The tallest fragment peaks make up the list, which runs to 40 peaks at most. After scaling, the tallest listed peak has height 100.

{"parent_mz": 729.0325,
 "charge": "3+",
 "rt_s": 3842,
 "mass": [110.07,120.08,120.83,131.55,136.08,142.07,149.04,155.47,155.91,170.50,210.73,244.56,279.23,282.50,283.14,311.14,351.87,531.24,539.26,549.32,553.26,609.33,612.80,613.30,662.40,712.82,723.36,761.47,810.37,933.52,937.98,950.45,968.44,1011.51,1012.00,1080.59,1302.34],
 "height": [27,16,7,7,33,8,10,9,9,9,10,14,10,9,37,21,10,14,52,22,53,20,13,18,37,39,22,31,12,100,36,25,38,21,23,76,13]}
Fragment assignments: 933.52 = y8 | 1080.59 = y9 | 553.26 = b9^2 | 712.82 = b12^2 | 968.44 = b8 | 283.14 = a2 | 662.40 = y5 | 937.98 = y16^2 | 136.08 = immonium Y | 761.47 = y6 | 110.07 = immonium H | 950.45 = b8-H2O | 723.36 = prec-NH3^3 | 549.32 = y4 | 311.14 = b2 | 1011.51 = y17^2 | 609.33 = y10^2 | 120.08 = immonium F
Suggested sequence: YFIDRDGTHFGDVLNFLR
Estimated probability: 99%
Modifications: none
Error: +0.2 ppm
Explained intensity: 72%

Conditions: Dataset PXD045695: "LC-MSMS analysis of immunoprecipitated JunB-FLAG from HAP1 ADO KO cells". The biological material was derived from Homo sapiens. Experimental condition: strain: HAP1; material: cells; genotype: ADO knockout, transfected with JUNB-FLAG plasmid; health: chronic myelogenous leukemia derived cell line; treatment: non-targeting control siRNA; dose: 25 nM siRNA; medium: IMDM; extract: JUNB-FLAG immunoprecipitation (Flag-Trap), Arg-C digest. Precursors were fragmented using HCD; instrument: Orbitrap Eclipse.